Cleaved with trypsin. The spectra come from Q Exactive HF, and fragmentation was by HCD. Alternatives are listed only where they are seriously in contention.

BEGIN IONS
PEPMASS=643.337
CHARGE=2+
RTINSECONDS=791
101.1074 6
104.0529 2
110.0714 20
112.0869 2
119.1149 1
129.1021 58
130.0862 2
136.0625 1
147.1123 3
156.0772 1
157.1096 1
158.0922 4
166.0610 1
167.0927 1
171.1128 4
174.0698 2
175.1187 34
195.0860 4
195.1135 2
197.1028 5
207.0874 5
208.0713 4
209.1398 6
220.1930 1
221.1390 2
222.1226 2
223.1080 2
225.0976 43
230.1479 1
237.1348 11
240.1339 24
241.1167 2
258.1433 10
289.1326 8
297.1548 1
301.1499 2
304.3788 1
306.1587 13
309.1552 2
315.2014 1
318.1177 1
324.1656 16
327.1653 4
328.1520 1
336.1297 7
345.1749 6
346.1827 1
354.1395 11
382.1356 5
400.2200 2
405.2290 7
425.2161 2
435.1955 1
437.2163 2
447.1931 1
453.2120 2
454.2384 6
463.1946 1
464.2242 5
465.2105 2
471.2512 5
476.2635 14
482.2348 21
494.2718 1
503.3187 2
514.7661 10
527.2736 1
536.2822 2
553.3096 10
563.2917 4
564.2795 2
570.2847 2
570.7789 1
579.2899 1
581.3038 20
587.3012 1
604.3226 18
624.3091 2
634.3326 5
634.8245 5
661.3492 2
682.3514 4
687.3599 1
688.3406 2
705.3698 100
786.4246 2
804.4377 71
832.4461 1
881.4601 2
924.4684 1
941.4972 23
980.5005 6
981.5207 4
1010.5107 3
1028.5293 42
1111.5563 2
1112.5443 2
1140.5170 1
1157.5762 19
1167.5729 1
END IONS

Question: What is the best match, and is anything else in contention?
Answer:
- KESHVTQAVMR 99%

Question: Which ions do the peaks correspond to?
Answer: 705.3698 y(6), 804.4377 y(7), 225.0976 internal-SH, 1028.5293 y(9), 175.1187 y(1), 240.1339 b(2)-H2O, 941.4972 y(8), 482.2348 b(4), 110.0714 immonium H, 581.3038 b(5), 1157.5762 y(10), 604.3226 y(5), 324.1656 internal-SHV, 476.2635 y(4), 306.1587 y(2), 237.1348 internal-HV, 354.1395 internal-ESH, 553.3096 a(5), 258.1433 b(2), 514.7661 y(9)++, 289.1326 y(2)-NH3, 405.2290 y(3), 336.1297 internal-ESH-H2O, 101.1074 a(1), 345.1749 b(3), 454.2384 a(4), 209.1398 internal-HV-CO, 634.8245 parent-NH3++, 464.2242 b(4)-H2O, 471.2512 y(8)++, 634.3326 parent-H2O++, 197.1028 internal-SH-CO, 207.0874 internal-SH-H2O, 563.2917 b(5)-H2O, 171.1128 internal-AV, 682.3514 b(6), 158.0922 y(1)-NH3, 327.1653 b(3)-H2O, 1010.5107 y(9)-H2O, 1111.5563 b(10), 241.1167 b(2)-NH3, 465.2105 b(4)-NH3, 570.2847 y(10)-H2O++, 400.2200 internal-VTQA, 104.0529 immonium M, 425.2161 internal-SHVT, 564.2795 b(5)-NH3, 453.2120 internal-ESHV, 786.4246 y(7)-H2O, 112.0869 immonium R-NH3, 688.3406 y(6)-NH3, 301.1499 internal-TQA, 687.3599 y(6)-H2O, 328.1520 b(3)-NH3, 157.1096 y(1)-H2O, 570.7789 y(10)-NH3++, 230.1479 a(2), 924.4684 y(8)-NH3, 587.3012 y(5)-NH3, 579.2899 y(10)++

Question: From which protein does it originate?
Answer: Uncharacterized protein (PCOR1329_LOCUS62334, A0ABN9VY65, Prorocentrum cordatum), residues 168 to 178.

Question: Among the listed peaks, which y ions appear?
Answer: y1, y2, y3, y4, y5, y6, y7, y8, y9 and y10.

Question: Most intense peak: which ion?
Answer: Assignment for m/z 705.3698: y(6), i.e. the last 6 residues (TQAVMR), charge 1+.

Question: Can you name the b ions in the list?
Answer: b2, b3, b4, b5, b6 and b10.